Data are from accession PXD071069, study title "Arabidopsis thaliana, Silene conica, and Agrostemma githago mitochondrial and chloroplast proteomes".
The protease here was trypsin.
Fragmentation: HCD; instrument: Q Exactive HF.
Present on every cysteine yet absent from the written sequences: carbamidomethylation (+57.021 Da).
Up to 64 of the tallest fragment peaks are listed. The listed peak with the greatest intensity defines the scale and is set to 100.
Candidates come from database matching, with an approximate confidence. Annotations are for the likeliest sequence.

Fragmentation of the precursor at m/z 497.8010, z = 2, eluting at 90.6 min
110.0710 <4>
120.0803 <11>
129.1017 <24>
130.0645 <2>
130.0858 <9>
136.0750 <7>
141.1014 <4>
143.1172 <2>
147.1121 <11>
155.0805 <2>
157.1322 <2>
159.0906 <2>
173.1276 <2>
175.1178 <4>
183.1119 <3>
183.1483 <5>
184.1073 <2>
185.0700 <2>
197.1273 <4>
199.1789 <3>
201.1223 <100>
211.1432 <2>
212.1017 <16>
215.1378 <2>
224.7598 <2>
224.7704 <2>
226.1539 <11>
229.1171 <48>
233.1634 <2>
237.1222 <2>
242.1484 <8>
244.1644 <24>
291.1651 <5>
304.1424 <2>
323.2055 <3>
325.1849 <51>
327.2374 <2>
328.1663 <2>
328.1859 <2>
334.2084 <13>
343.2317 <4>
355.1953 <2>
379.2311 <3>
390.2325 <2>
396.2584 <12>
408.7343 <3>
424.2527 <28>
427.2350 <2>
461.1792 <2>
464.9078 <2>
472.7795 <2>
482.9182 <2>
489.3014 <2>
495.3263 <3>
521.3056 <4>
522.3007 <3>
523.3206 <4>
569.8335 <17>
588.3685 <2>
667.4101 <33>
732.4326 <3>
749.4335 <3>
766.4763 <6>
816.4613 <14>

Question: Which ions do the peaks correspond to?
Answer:
y1 147.1121
y2 244.1644
y3 343.2317
y6 667.4101
y6(2+) 334.2084
y7 766.4763
b2 229.1171
b3 328.1859
y1-18 129.1017
y1-17 130.0858
y2-18 226.1539
a2 201.1223
int(PN-28) 184.1073
int(VP) 197.1273
int(PN) 212.1017
int(PNL) 325.1849
int(LVPN) 424.2527
int(PNLVP) 521.3056

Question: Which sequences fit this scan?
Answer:
1) DLVPNLVPK	99%

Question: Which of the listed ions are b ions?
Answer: b2 and b3.

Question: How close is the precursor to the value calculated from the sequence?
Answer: Calc. m/z 497.8002, error +1.6 ppm.